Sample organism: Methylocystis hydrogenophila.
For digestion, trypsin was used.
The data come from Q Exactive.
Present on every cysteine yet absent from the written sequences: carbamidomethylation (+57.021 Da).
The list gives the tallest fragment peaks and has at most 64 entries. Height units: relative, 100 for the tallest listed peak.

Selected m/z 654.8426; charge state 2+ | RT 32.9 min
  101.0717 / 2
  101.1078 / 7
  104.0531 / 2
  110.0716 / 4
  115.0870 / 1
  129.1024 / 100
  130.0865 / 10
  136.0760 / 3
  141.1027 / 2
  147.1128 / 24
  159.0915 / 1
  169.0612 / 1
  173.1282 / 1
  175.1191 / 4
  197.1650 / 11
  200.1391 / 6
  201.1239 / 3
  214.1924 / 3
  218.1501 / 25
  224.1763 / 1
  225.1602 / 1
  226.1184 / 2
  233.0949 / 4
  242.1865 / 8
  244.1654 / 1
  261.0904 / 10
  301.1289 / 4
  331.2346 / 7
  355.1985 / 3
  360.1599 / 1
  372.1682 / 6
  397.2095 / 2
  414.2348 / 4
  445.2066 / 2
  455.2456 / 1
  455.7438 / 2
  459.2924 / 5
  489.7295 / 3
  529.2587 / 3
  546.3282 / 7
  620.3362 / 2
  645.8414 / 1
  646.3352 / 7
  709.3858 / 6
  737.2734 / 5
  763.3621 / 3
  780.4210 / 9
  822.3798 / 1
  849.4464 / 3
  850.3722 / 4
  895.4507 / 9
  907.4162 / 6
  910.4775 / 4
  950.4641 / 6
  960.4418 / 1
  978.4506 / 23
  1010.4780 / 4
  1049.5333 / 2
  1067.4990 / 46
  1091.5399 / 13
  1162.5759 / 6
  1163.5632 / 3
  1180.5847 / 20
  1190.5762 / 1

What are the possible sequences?
KIGDS[Formyl]AFSGSIAK
Probability: 90%

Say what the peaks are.
101.1078 = a1, 129.1024 = y1-H2O, 130.0865 = y1-NH3, 147.1128 = y1, 200.1391 = y2-H2O, 201.1239 = y2-NH3, 214.1924 = a2, 218.1501 = y2, 224.1763 = b2-H2O, 225.1602 = b2-NH3, 242.1865 = b2, 331.2346 = y3, 355.1985 = y7^2, 397.2095 = b4-NH3, 414.2348 = b4, 489.7295 = b10^2, 529.2587 = b5, 645.8414 = p-H2O^2, 646.3352 = p-NH3^2, 709.3858 = y7, 780.4210 = y8, 895.4507 = y9, 950.4641 = a10, 960.4418 = b10-H2O, 978.4506 = b10, 1010.4780 = y10, 1067.4990 = y11, 1091.5399 = b11, 1162.5759 = b12, 1163.5632 = y12-NH3, 1180.5847 = y12

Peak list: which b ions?
b2, b4, b5, b10, b11 and b12.

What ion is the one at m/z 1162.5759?
The peak at m/z 1162.5759 belongs to b12, i.e. the first 12 residues (KIGDSAFSGSIA), charge 1+.